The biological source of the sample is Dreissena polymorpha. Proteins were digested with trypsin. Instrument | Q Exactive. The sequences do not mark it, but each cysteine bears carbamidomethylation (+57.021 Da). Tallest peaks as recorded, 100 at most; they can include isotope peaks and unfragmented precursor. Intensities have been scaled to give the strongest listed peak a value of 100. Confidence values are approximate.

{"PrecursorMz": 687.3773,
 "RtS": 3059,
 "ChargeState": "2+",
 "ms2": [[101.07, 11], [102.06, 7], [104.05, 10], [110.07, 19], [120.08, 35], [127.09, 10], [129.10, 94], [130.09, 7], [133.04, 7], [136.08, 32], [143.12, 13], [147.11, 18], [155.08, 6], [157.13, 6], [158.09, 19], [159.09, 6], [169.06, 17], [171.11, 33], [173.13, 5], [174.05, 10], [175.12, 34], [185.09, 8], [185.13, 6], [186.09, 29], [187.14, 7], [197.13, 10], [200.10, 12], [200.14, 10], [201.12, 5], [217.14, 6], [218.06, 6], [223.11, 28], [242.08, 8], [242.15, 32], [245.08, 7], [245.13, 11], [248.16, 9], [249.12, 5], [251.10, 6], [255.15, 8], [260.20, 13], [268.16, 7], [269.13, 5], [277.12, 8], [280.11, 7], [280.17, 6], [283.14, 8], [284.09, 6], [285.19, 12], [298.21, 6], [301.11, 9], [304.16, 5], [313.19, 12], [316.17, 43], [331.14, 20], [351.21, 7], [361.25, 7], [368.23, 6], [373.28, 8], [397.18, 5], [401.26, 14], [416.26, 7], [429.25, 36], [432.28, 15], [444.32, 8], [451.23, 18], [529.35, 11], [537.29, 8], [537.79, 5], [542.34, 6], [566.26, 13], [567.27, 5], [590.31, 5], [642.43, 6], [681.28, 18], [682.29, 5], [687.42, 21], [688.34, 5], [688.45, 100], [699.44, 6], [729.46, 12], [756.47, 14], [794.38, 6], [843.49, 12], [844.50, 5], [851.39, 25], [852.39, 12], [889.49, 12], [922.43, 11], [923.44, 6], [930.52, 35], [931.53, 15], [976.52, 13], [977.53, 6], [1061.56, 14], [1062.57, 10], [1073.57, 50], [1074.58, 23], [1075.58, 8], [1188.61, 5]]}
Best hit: IGAAMSSGPAVALTK [secure]
Elemental formula: C59H104N16O19S
Theoretical neutral mass: 1372.7384 Da
Error: +1.2 ppm
Protein match: Tetraspanin (DPMN_190152, A0A9D4DVE7)
Taxon: Dreissena polymorpha
Measured neutral mass: 1372.740 Da
Stretches of unproven order: I1-G2, P9-V11
Peak labels: 104.05 -> imm. M | 129.10 -> y1-H2O+ | 130.09 -> y1-NH3+ | 143.12 -> a2+ | 147.11 -> y1+ | 171.11 -> b2+ | 242.15 -> b3+ | 248.16 -> y2+ | 285.19 -> a4+ | 313.19 -> b4+ | 361.25 -> y3+ | 432.28 -> y4+ | 699.44 -> y7+ | 756.47 -> y8+ | 843.49 -> y9+ | 844.50 -> y9+ isotope | 930.52 -> y10+ | 931.53 -> y10+ isotope | 1061.56 -> y11+ | 1062.57 -> y11+ isotope